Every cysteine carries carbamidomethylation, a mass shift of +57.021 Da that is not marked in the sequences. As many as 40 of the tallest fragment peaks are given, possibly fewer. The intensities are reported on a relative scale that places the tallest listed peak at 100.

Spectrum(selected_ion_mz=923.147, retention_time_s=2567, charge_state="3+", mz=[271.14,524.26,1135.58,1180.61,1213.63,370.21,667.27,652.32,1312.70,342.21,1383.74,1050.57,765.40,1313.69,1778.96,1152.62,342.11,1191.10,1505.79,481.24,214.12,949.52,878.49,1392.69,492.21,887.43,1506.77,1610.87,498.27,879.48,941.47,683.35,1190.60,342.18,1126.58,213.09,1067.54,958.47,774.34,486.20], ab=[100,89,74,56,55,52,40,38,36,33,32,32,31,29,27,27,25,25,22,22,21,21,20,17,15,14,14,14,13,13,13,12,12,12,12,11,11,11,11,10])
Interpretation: GVNVQPYSGSPANLAVYTALLQPHDR
Estimated probability: 99%
Mods: none; Chemical formula: C123H191N35O38; Calculated mass: 2766.4089 Da; Matched intensity: 70%; Bonds covered: 14 of 25; Source protein: Serine hydroxymethyltransferase, mitochondrial (SHMT2, P34897); Species: Homo sapiens; Measured neutral mass: 2766.419 Da
Marked peaks: y4 = 524.26 | y5 +Q = 652.32 | y6 +L = 765.40 | y7 +L = 878.49 | y8 +A = 949.52 | y9 +T = 1050.57 | y10 +Y = 1213.63 | y11 +V = 1312.70 | y12 +A = 1383.74 | y14 +NL = 1610.87 | y16 +PA = 1778.96 | y21^2 = 1135.58 | b3 +GVN = 271.14 | b4 +V = 370.21 | b5 +Q = 498.27 | y21-H2O^2 = 1126.58 | y22-H2O^2 = 1190.60 | y22-NH3^2 = 1191.10 | b5-NH3 = 481.24 | a4 = 342.21 | internal VN = 214.12 | internal NVQ = 342.18 | internal PYSGS = 492.21

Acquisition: The sample is from Homo sapiens. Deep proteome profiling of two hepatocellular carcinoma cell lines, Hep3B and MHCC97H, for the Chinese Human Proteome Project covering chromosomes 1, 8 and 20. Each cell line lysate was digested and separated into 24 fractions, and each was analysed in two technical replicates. Sample conditions: run type: fraction series; strain: Hep3B; material: cells; health: hepatocellular carcinoma; method: Q Exactive, data-dependent LC-MS/MS; fraction: fraction 15. MS2 fragmentation method: HCD.